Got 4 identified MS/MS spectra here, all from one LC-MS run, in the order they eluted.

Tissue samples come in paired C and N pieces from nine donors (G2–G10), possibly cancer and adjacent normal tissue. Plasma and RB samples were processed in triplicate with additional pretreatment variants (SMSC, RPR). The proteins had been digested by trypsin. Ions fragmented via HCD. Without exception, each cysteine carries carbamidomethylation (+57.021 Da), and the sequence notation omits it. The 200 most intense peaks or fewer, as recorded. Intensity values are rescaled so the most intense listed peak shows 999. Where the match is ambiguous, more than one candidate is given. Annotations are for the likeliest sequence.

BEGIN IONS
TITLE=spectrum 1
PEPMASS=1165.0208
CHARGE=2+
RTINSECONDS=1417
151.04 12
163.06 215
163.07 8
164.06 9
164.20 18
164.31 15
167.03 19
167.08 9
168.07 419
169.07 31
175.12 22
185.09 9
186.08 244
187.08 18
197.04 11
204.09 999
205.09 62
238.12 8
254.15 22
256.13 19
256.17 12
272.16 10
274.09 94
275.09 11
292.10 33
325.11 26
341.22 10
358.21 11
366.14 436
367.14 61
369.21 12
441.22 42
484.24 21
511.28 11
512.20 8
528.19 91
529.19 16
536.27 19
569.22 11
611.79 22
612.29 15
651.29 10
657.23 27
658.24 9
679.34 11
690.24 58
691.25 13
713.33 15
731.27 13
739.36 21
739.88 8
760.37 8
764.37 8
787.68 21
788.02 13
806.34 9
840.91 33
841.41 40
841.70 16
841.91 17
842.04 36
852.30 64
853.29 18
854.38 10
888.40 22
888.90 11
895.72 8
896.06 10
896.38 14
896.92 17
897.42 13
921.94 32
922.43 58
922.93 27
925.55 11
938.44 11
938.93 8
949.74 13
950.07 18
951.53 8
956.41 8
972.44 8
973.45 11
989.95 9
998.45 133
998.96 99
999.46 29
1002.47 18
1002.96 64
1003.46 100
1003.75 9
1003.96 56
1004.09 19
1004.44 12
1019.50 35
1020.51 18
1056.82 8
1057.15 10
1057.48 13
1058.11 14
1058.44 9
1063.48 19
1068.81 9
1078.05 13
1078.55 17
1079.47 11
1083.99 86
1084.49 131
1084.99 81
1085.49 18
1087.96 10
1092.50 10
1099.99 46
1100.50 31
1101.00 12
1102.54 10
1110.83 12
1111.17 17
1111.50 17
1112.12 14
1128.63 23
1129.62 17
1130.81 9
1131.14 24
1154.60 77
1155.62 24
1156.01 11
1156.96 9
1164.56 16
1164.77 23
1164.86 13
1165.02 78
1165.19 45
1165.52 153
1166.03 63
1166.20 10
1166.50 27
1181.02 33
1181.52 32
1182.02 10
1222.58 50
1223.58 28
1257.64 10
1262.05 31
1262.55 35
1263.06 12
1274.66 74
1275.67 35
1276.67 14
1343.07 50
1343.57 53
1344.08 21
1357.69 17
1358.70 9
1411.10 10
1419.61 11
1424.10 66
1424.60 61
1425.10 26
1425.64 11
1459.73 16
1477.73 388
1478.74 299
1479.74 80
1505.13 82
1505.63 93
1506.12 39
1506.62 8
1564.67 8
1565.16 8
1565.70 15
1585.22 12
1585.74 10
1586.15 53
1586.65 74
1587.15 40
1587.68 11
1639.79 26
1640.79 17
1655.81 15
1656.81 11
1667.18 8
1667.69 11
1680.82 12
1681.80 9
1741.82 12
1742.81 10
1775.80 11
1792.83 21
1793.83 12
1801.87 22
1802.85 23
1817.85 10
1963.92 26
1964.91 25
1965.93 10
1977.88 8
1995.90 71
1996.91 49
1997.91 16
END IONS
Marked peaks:
536.27: y5
922.43: y9
1019.50: y10
256.17: b3
511.28: b6
1002.47: y10-NH3
168.07: ox HexNAc-2H2O
186.08: ox HexNAc-H2O
204.09: ox HexNAc
366.14: ox HexHexNAc
528.19: ox Hex2HexNAc
739.36: Y1++
840.91: Y2++
921.94: Y3++
1002.96: Y4++
1083.99: Y5++
1274.66: Y0
1477.73: Y1
1680.82: Y2
167.08: internal-PS-H2O
185.09: internal-PS
238.12: internal-PSA-H2O
254.15: internal-SAL-H2O
256.13: internal-PSA
272.16: internal-SAL
369.21: internal-AIPS
484.24: internal-PSALD
169.07: ox HexNAc-2H2O isotope
187.08: ox HexNAc-H2O isotope
205.09: ox HexNAc isotope
367.14: ox HexHexNAc isotope
529.19: ox Hex2HexNAc isotope
841.41: Y2++ isotope
841.91: Y2++ 2nd isotope
1003.46: Y4++ isotope
1003.96: Y4++ 2nd isotope
1020.51: y10 isotope
1084.49: Y5++ isotope
1084.99: Y5++ 2nd isotope
1085.49: Y5++ 3rd isotope
1275.67: Y0 isotope
1276.67: Y0 2nd isotope
1478.74: Y1 isotope
1479.74: Y1 2nd isotope
Proposed peptides:
* AAIPSALDTNSSK plus an N-glycan near 1054 Da; its composition is open (confidence 90%)

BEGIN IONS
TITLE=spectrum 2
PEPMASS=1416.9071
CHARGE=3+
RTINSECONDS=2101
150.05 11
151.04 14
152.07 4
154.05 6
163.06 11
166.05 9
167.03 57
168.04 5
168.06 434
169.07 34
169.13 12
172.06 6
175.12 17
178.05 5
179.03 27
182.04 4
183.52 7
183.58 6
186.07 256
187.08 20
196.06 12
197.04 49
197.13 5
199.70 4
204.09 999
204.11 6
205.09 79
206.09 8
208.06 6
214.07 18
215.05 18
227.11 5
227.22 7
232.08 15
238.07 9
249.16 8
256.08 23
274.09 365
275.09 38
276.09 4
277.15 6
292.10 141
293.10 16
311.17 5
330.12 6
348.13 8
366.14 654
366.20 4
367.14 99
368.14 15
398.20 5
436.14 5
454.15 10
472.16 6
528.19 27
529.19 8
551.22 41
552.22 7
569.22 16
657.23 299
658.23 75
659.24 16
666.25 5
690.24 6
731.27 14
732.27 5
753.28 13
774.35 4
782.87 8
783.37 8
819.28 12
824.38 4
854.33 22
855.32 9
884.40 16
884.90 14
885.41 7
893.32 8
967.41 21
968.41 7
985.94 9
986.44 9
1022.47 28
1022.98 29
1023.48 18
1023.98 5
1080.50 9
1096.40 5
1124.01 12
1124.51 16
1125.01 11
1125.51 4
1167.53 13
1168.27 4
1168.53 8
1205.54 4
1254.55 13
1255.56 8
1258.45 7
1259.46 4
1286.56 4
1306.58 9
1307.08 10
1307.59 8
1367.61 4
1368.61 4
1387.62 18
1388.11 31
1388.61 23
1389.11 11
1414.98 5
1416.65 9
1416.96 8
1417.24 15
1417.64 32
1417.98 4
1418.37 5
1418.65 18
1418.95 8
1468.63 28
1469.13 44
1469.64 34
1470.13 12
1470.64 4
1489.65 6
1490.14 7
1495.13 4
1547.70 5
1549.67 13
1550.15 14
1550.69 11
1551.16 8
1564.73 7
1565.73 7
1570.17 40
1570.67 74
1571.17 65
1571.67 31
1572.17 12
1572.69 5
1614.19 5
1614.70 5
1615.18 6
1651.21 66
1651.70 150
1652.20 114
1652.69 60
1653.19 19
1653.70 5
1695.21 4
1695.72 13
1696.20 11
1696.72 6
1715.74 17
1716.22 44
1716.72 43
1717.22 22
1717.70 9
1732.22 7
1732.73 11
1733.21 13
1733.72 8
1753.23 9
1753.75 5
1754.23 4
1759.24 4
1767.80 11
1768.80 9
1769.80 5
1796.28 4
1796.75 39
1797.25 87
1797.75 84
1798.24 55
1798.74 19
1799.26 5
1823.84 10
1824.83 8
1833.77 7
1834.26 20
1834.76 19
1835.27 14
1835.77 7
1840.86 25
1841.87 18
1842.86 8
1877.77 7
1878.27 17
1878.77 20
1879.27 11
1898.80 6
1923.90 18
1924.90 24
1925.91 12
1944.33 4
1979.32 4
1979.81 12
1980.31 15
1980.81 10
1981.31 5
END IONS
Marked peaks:
175.12: y1
551.22: y4
753.28: y6
854.33: y7
967.41: y8
1167.53: y10
1254.55: y11
168.06: ox HexNAc-2H2O
186.07: ox HexNAc-H2O
204.09: ox HexNAc
274.09: ox NeuAc-H2O
292.10: ox NeuAc
366.14: ox HexHexNAc
528.19: ox Hex2HexNAc
657.23: ox HexHexNAcNeuAc
1022.47: Y1++
1124.01: Y2++
1840.86: Y0
169.13: internal-PV-CO
197.13: internal-PV
311.17: internal-PVN
398.20: internal-PVNS
169.07: ox HexNAc-2H2O isotope
187.08: ox HexNAc-H2O isotope
205.09: ox HexNAc isotope
206.09: ox HexNAc 2nd isotope
275.09: ox NeuAc-H2O isotope
276.09: ox NeuAc-H2O 2nd isotope
293.10: ox NeuAc isotope
367.14: ox HexHexNAc isotope
368.14: ox HexHexNAc 2nd isotope
529.19: ox Hex2HexNAc isotope
552.22: y4 isotope
658.23: ox HexHexNAcNeuAc isotope
659.24: ox HexHexNAcNeuAc 2nd isotope
855.32: y7 isotope
968.41: y8 isotope
1022.98: Y1++ isotope
1023.48: Y1++ 2nd isotope
1023.98: Y1++ 3rd isotope
1124.51: Y2++ isotope
1125.01: Y2++ 2nd isotope
1125.51: Y2++ 3rd isotope
1168.53: y10 isotope
1255.56: y11 isotope
1841.87: Y0 isotope
1842.86: Y0 2nd isotope
Proposed peptides:
* YLPVN[+2407.8518]SSLLTSDCSER (confidence 90%)
Modified residues: an N-glycan of composition HexNAc5Hex5NeuAc2 on N5
Molecular formula: C169H274N28O95S
Stretches of unproven order: Y1-N5, S7-L8, S11-D12, C13-E15

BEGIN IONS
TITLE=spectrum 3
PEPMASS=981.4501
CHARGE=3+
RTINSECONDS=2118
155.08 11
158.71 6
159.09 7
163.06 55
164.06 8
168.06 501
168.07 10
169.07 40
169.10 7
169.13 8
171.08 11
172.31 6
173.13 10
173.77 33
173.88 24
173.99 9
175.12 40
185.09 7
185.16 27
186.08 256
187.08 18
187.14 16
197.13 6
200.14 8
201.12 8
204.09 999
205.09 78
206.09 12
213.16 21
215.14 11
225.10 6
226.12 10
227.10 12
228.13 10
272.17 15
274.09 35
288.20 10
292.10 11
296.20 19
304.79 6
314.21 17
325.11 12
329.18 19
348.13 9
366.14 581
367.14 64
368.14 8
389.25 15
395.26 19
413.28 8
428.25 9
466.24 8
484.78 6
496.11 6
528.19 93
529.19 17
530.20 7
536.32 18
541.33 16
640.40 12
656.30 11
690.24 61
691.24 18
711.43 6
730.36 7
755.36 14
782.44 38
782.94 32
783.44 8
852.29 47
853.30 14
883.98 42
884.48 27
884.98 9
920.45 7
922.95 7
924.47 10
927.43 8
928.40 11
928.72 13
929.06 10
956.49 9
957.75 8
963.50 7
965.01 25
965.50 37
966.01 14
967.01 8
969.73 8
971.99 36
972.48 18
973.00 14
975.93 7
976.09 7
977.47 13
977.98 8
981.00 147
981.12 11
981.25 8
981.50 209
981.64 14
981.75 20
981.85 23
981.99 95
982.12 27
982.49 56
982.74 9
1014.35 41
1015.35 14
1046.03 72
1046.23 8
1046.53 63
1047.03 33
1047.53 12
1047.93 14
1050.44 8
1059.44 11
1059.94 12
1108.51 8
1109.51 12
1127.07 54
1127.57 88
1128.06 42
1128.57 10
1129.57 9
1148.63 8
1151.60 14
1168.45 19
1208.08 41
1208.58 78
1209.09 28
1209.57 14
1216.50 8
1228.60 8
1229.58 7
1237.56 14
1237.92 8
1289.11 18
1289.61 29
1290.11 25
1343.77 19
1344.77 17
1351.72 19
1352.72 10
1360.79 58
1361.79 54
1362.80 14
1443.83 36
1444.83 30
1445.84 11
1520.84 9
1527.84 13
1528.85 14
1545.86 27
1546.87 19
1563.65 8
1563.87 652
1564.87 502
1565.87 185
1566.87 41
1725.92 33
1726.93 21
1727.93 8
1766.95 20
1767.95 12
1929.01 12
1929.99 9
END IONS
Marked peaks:
175.12: y1
389.25: y3
536.32: y4
213.16: b2
314.21: b3
541.33: b5
640.40: b6
296.20: b3-H2O
395.26: b4-H2O
185.16: a2
168.06: ox HexNAc-2H2O
186.08: ox HexNAc-H2O
204.09: ox HexNAc
366.14: ox HexHexNAc
528.19: ox Hex2HexNAc
782.44: Y1++
883.98: Y2++
965.01: Y3++
1046.03: Y4++
1360.79: Y0
1563.87: Y1
1766.95: Y2
1929.01: Y3
173.13: internal-TV-CO
187.14: internal-IT-CO
197.13: internal-IT-H2O
200.14: internal-VQ-CO
201.12: internal-TV
215.14: internal-IT
228.13: internal-VQ
329.18: internal-TVQ
428.25: internal-TVQV
169.07: ox HexNAc-2H2O isotope
187.08: ox HexNAc-H2O isotope
205.09: ox HexNAc isotope
206.09: ox HexNAc 2nd isotope
367.14: ox HexHexNAc isotope
368.14: ox HexHexNAc 2nd isotope
529.19: ox Hex2HexNAc isotope
530.20: ox Hex2HexNAc 2nd isotope
782.94: Y1++ isotope
783.44: Y1++ 2nd isotope
884.48: Y2++ isotope
884.98: Y2++ 2nd isotope
965.50: Y3++ isotope
966.01: Y3++ 2nd isotope
1046.53: Y4++ isotope
1047.03: Y4++ 2nd isotope
1361.79: Y0 isotope
1362.80: Y0 2nd isotope
1564.87: Y1 isotope
1565.87: Y1 2nd isotope
1566.87: Y1 3rd isotope
1767.95: Y2 isotope
Proposed peptides:
* VITVQVANFTLR with an N-glycan of about 1582 Da, composition not settled (confidence 90%)

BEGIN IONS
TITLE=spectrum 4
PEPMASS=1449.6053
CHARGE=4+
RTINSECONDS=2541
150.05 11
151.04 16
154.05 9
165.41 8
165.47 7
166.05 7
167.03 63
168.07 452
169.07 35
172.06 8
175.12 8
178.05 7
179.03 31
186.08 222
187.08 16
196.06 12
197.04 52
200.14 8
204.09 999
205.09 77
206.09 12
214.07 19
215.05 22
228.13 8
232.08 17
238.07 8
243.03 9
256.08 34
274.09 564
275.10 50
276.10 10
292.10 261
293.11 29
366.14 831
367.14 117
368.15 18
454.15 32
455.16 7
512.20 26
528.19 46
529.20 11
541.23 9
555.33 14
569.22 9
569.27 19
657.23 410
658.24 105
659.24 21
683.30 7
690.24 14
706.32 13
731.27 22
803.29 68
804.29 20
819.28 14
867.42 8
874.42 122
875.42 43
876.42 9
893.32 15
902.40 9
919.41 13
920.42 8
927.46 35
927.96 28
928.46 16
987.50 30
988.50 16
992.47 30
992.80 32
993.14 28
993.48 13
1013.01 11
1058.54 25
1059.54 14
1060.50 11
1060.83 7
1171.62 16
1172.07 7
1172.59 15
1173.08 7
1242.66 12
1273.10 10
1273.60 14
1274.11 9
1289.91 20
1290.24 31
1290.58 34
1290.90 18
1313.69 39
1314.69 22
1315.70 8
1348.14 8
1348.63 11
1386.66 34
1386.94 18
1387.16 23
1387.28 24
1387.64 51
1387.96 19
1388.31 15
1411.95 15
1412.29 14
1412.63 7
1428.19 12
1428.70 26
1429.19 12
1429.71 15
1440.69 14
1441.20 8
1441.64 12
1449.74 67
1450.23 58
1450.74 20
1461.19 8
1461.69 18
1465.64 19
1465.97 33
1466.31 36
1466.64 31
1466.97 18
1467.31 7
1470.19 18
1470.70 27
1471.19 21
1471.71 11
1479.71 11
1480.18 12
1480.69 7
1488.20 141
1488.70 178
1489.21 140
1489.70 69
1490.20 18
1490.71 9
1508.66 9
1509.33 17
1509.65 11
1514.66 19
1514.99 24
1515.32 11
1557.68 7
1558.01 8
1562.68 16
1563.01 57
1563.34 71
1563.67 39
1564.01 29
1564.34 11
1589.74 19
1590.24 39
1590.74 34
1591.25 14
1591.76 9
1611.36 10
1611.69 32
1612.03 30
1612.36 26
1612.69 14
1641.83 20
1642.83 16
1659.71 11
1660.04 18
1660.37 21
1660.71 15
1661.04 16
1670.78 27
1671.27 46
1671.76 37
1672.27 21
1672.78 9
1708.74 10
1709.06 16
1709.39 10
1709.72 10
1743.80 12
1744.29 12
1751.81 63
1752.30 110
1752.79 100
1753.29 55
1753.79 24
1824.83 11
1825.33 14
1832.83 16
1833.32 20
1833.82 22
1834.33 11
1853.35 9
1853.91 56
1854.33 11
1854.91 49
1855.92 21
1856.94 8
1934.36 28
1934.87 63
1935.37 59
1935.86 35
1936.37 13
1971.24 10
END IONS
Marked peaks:
569.27: y5
706.32: y6
874.42: y8
987.50: y9
1058.54: y10
1171.62: y11
1242.66: y12
1313.69: y13
1641.83: y16
1853.91: y18
927.46: y18++
1273.10: y25++
919.41: b9
168.07: ox HexNAc-2H2O
186.08: ox HexNAc-H2O
204.09: ox HexNAc
274.09: ox NeuAc-H2O
292.10: ox NeuAc
366.14: ox HexHexNAc
528.19: ox Hex2HexNAc
657.23: ox HexHexNAcNeuAc
992.47: Y1+++
1386.66: Y0++
1488.20: Y1++
1589.74: Y2++
1670.78: Y3++
1751.81: Y4++
1832.83: Y5++
541.23: internal-PDNVD
169.07: ox HexNAc-2H2O isotope
187.08: ox HexNAc-H2O isotope
205.09: ox HexNAc isotope
206.09: ox HexNAc 2nd isotope
275.10: ox NeuAc-H2O isotope
276.10: ox NeuAc-H2O 2nd isotope
293.11: ox NeuAc isotope
367.14: ox HexHexNAc isotope
368.15: ox HexHexNAc 2nd isotope
529.20: ox Hex2HexNAc isotope
658.24: ox HexHexNAcNeuAc isotope
659.24: ox HexHexNAcNeuAc 2nd isotope
875.42: y8 isotope
876.42: y8 2nd isotope
920.42: b9 isotope
927.96: y18++ isotope
928.46: y18++ 2nd isotope
988.50: y9 isotope
992.80: Y1+++ isotope
993.14: Y1+++ 2nd isotope
993.48: Y1+++ 3rd isotope
1059.54: y10 isotope
1273.60: y25++ isotope
1274.11: y25++ 2nd isotope
1314.69: y13 isotope
1315.70: y13 2nd isotope
1387.16: Y0++ isotope
1488.70: Y1++ isotope
1489.21: Y1++ 2nd isotope
1489.70: Y1++ 3rd isotope
1590.24: Y2++ isotope
1590.74: Y2++ 2nd isotope
1591.25: Y2++ 3rd isotope
1642.83: y16 isotope
1671.27: Y3++ isotope
1671.76: Y3++ 2nd isotope
1672.27: Y3++ 3rd isotope
1752.30: Y4++ isotope
1752.79: Y4++ 2nd isotope
1753.29: Y4++ 3rd isotope
1833.32: Y5++ isotope
1833.82: Y5++ 2nd isotope
1834.33: Y5++ 3rd isotope
1854.91: y18 isotope
1855.92: y18 2nd isotope
1856.94: y18 3rd isotope
Proposed peptides:
* NISDGFDGIPDNVDAALALPAHSYSGR carrying about 3023 Da of N-glycan of unsettled composition (confidence 90%)